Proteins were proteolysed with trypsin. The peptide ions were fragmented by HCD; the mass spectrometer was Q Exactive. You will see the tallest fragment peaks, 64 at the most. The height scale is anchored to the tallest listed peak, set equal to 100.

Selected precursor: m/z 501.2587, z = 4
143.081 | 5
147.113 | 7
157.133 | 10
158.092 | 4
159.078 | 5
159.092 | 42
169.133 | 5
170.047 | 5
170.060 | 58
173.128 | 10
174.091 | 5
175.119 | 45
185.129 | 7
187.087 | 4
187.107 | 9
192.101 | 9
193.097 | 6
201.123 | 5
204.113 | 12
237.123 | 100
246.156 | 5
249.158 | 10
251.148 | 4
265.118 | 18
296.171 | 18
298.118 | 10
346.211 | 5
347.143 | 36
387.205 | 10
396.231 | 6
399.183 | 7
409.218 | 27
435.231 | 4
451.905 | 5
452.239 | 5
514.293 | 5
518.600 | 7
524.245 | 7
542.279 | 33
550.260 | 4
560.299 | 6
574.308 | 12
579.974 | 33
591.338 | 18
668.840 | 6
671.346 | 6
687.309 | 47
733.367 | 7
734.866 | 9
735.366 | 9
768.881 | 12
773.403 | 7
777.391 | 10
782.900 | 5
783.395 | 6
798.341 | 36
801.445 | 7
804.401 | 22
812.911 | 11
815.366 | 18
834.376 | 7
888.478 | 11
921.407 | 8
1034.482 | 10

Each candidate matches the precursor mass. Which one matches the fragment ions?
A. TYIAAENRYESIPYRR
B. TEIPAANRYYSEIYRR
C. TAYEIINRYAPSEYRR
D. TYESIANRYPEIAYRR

Selected: A, TYIAAENRYESIPYRR. Looking at matched b and y ions, we get 11 for A, 1 for B, 1 for C and 3 for D.

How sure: secure
Peak identities:
175.119  y1
591.338  y4
296.171  y4^2
396.231  y6^2
542.279  y8^2
451.905  y10^3
777.391  y12^2
518.600  y12^3
812.911  y13^2
579.974  y14^3
435.231  y14^4
265.118  b2
158.092  y1-17
574.308  y4-17
452.239  y7-17^2
668.840  y10-17^2
733.367  y11-17^2
768.881  y12-17^2
804.401  y13-17^2
237.123  a2
143.081  internal AA
157.133  internal IA-28
173.128  internal SI-28
185.129  internal IA
201.123  internal SI